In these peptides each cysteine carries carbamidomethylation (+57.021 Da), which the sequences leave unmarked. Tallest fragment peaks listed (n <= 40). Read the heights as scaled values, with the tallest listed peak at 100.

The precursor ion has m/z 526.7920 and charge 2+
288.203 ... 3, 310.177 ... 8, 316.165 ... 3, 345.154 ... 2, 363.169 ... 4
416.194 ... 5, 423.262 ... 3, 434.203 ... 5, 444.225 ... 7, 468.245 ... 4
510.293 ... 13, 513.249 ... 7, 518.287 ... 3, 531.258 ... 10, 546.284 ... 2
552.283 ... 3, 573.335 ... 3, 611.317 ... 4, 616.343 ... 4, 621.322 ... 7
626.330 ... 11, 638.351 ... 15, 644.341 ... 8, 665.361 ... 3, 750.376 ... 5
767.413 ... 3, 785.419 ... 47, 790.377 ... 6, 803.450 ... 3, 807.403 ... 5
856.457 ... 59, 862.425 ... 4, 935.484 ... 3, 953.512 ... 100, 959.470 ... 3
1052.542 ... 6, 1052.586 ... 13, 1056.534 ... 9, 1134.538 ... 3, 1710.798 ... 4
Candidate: VPAFQSIYK, 0.99
Theoretical neutral mass: 1051.5702 Da
Intensity explained: 75%
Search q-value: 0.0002
Peaks accounted for: 953.512 y8, 856.457 y7, 785.419 y6, 638.351 y5, 1052.586 prec, 510.293 y4, 531.258 PAFQS internal, 644.341 PAFQSI internal, 310.177 y2, 444.225 PAFQ internal, 621.322 y5-17, 434.203 AFQS internal, 363.169 FQS internal, 423.262 y3, 316.165 PAF internal, 767.413 y6-18, 345.154 FQS-18 internal

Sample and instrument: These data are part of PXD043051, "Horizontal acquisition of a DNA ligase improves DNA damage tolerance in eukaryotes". The sample under study is from Adineta vaga. Experimental condition: material: whole animal soluble protein extract. Digestion was done with trypsin. Measurements were performed with timsTOF Pro as the instrument.